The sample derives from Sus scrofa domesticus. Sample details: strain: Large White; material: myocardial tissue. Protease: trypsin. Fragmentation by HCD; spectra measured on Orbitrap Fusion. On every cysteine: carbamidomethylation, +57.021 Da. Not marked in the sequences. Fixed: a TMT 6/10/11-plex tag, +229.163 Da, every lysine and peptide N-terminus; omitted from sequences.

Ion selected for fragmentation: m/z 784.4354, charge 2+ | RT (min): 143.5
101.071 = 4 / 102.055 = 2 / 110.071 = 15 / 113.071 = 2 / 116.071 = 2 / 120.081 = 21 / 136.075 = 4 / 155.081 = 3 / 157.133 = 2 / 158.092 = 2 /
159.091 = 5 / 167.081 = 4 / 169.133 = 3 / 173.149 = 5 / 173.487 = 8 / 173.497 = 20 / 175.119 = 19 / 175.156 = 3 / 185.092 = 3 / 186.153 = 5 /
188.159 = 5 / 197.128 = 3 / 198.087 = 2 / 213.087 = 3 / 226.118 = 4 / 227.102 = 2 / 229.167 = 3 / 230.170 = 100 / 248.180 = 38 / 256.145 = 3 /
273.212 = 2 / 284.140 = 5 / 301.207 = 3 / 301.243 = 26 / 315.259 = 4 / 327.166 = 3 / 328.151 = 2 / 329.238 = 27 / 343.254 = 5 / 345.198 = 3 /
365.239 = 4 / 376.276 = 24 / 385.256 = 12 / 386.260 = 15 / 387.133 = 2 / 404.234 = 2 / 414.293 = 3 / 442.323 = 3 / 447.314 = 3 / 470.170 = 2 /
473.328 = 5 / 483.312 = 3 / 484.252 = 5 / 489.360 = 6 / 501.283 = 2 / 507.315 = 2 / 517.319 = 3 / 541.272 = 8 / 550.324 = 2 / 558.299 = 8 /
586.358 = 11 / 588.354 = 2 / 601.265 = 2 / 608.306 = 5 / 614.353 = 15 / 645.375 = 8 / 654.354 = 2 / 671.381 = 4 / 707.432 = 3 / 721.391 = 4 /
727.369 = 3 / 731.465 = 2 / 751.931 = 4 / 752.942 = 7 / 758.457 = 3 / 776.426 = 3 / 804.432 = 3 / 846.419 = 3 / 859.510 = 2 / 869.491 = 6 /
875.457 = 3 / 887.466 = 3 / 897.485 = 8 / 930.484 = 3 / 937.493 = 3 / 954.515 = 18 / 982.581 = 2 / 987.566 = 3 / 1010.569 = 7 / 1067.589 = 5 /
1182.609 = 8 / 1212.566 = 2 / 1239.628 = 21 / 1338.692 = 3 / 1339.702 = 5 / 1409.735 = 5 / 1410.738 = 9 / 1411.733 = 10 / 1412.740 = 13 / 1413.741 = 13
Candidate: VGPMPWLGPQTR
Probability: 0.99
Could also be: none in contention
Formula: C69[13C]4H115N18[15N]O17S
Precursor error: +1.2 ppm
Matched intensity: 47%
From protein: Ferrochelatase (FECH, D0G7F9)
Species: Sus scrofa
Precursor neutral mass: 1566.856 Da
What each peak is:
whole tag 230.17
b1 329.24
a1 301.24
y11 1239.63
y1 175.12
y8 954.52
b2 386.26
b4 614.35
a4 586.36
y5-NH3 541.27
y5 558.30
b6 897.49
y10 1182.61
b7 1010.57
a6 869.49
b8 1067.59
y4-NH3 484.25
immonium W 159.09
y6 671.38
immonium Q 101.07
y8-NH3 937.49
b3 483.31
internal PQT 327.17
y4 501.28
y6-NH3 654.35
y1-NH3 158.09
a7 982.58